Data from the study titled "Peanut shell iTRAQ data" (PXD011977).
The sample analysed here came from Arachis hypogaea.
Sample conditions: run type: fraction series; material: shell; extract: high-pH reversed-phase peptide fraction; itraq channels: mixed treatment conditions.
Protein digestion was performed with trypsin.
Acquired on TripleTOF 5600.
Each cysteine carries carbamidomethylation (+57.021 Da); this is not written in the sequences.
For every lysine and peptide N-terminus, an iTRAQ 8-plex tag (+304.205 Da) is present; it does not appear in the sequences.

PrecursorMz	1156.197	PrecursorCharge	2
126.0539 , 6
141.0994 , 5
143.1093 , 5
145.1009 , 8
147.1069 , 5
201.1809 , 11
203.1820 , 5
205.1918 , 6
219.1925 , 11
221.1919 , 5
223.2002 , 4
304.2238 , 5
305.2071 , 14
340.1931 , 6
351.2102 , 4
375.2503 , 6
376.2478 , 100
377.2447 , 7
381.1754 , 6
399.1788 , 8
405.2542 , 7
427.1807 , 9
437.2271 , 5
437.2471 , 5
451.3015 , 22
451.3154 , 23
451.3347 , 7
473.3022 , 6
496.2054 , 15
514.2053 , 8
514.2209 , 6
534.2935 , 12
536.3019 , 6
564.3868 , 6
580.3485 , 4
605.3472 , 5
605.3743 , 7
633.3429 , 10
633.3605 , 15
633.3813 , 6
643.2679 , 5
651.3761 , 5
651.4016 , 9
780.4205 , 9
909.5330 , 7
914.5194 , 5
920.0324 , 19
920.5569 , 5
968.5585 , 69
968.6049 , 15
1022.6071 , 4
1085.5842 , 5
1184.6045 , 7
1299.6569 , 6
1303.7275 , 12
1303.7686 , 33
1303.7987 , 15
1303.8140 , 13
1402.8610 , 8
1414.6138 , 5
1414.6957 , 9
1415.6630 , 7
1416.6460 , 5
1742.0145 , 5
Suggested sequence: APPPIEVPALSLEELK
Certainty: very likely, 90%
Molecular formula: C93[13C]14H179N23[15N]2O30
Calculated mass: 2310.3660 Da
Intensity explained: 42%
Cleavages seen: 7 of 15
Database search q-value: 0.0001
Measured neutral mass: 2310.379 Da
Residues whose order the peaks leave open: P4-E6, P8-L10, S11-L15
Explained peaks: y1 at 451.3154 | y6 at 1022.6071 | y9 at 1303.7686 | y10 at 1402.8610 | y13 at 1742.0145 | y14++ at 920.0324 | y15++ at 968.5585 | b1 at 376.2478 | b2 at 473.3022 | b6 at 909.5330 | internal PPIEV at 536.3019 | internal PPPIEV at 633.3605